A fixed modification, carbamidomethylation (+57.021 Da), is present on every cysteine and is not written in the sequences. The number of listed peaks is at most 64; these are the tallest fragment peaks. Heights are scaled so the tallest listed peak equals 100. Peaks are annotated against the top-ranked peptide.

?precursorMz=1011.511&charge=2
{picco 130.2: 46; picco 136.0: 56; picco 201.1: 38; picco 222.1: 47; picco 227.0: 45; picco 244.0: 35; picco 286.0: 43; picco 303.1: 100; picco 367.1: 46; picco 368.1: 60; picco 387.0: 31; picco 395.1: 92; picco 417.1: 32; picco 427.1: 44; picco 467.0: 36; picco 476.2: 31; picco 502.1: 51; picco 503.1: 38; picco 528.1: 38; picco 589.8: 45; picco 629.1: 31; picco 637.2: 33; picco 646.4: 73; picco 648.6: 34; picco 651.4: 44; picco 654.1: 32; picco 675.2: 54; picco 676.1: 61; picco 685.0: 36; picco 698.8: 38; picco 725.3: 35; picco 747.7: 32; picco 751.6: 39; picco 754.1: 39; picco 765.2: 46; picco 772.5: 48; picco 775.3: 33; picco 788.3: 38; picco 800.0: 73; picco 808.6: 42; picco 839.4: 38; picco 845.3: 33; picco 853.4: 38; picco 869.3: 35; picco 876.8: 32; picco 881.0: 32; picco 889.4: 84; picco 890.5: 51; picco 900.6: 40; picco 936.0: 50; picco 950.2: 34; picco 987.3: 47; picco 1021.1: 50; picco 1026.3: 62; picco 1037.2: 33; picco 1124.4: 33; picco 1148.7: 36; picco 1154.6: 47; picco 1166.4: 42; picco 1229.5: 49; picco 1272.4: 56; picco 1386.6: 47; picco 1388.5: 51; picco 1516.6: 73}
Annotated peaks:
y2 303.1
y6 675.2
y7 788.3
y8 889.4
y13 1386.6
b4 395.1
y8 M+1 890.5
Top hit: [-17.0265]-QIGLIQDGPEVTIEAGDQR
Confidence: highly likely, 90%
Modified residues: cyclisation to pyroglutamate on the N-terminus
Calculated mass: 2021.0065 Da
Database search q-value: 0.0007
Source protein: Anion-transporting ATPase (Tery_0875, Q117P6)
Protein positions: 318-336
Observed mass: 2021.007 Da
Order not fixed by the main ion series: Q1-L4, I5-Q6, D7-V11, E14-D17, Q18-R19

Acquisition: This one is from Trichodesmium erythraeum IMS101. Experimental condition: strain: IMS101. The enzyme used for digestion was trypsin. Mass spectrometer used: Orbitrap Fusion. Fragment m/z values are accurate only to about 0.5.